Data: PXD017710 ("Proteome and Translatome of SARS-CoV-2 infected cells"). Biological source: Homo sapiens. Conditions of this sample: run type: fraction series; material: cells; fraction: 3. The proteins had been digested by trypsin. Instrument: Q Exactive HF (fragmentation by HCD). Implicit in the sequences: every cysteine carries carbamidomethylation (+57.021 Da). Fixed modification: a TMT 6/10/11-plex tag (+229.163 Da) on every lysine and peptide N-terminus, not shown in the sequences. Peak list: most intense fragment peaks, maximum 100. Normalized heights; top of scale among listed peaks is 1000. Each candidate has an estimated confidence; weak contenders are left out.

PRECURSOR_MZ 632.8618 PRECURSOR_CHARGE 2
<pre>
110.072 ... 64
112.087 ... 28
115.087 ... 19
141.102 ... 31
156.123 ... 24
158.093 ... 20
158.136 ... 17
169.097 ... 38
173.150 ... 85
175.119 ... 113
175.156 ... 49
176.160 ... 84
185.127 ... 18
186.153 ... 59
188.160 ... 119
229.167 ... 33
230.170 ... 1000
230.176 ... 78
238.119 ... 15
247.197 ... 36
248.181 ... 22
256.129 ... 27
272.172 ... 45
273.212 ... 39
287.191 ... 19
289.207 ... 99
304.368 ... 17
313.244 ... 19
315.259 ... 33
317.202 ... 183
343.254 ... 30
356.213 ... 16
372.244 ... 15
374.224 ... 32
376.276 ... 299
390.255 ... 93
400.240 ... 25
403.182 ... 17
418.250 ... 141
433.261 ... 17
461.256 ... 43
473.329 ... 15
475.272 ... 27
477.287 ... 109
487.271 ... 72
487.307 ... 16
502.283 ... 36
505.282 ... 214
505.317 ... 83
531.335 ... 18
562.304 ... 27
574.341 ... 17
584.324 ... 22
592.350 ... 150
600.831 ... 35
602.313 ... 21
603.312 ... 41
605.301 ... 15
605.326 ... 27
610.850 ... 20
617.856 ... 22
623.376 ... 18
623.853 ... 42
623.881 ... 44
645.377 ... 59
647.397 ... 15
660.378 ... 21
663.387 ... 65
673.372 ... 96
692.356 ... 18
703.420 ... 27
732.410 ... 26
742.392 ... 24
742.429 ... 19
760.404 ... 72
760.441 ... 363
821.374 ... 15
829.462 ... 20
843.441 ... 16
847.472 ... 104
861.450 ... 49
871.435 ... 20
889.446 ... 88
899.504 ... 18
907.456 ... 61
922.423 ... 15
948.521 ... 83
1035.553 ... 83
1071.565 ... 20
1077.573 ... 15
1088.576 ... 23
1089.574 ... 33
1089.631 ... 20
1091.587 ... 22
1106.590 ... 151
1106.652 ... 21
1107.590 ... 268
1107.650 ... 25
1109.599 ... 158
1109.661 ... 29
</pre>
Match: STSPASEK (99%)
Mods: only the fixed ones
Formula: C48[13C]8H95N11[15N]2O19
Mass error: +1.1 ppm
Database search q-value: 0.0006
Species: Homo sapiens
Stretches of unproven order: none
Fragment matches: {"int(PA-CO)": 141.102, "int(PA)": 169.097, "intact tag": 230.170, "int(SPA-H2O)": 238.119, "int(SPA)": 256.129, "a1": 289.207, "b1": 317.202, "y1": 376.276, "a2": 390.255, "b2-H2O": 400.240, "b2": 418.250, "a3": 477.287, "b3-H2O": 487.271, "y2-H2O": 487.307, "b3": 505.282, "y2": 505.317, "y3-H2O": 574.341, "b4-H2O": 584.324, "y3": 592.350, "parent-H2O++": 623.853, "y4-H2O": 645.377, "y4": 663.387, "b5": 673.372, "a6": 732.410, "b6-H2O": 742.392, "y5-H2O": 742.429, "b6": 760.404, "y5": 760.441, "y6-H2O": 829.462, "y6": 847.472, "a7": 861.450, "b7-H2O": 871.435, "b7": 889.446, "y7": 948.521}
Probable second peptide in the scan: LTSESTNQR (2+, m/z 632.84): y1 175.119, b3 531.335, y5 605.301, b4 660.378, y7 821.374, y8 922.423